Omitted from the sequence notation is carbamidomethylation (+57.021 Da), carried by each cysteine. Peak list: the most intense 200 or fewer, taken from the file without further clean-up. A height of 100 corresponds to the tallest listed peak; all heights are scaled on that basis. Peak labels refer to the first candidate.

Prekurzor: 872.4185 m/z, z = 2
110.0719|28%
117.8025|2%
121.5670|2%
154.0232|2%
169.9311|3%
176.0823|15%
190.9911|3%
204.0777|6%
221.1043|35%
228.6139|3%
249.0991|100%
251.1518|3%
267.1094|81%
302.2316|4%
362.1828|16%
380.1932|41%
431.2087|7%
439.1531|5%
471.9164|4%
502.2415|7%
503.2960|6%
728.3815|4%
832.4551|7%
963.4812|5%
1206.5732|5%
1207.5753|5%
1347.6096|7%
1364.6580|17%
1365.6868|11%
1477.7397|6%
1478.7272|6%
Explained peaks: y4+ (503.30) | y7+ +SLE (832.46) | y8+ +M (963.48) | y10+ +EN (1206.57) | y12+ +SA (1364.66) | y13+ +I (1477.74) | b2+ +EH (267.11) | b3+ +I (380.19) | y12-NH3+ (1347.61) | b2-H2O+ (249.10) | b3-H2O+ (362.18) | internal-HI (251.15) | immonium H (110.07) | y10+ isotope (1207.58)
Candidates:
  EHISAENMSLETLRN (prob. 90%)
PTMs: none; Chemical formula: C71H118N22O27S; Monoisotopic mass: 1742.8257 Da; Share of listed intensity explained: 73%; Neutral mass: 1742.822 Da; Order not fixed by the main ion series: E1-H2, S4-A5, E6-N7, S9-E11, T12-N15

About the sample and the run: Origin (species): Homo sapiens. The experiment used HCD for fragmentation.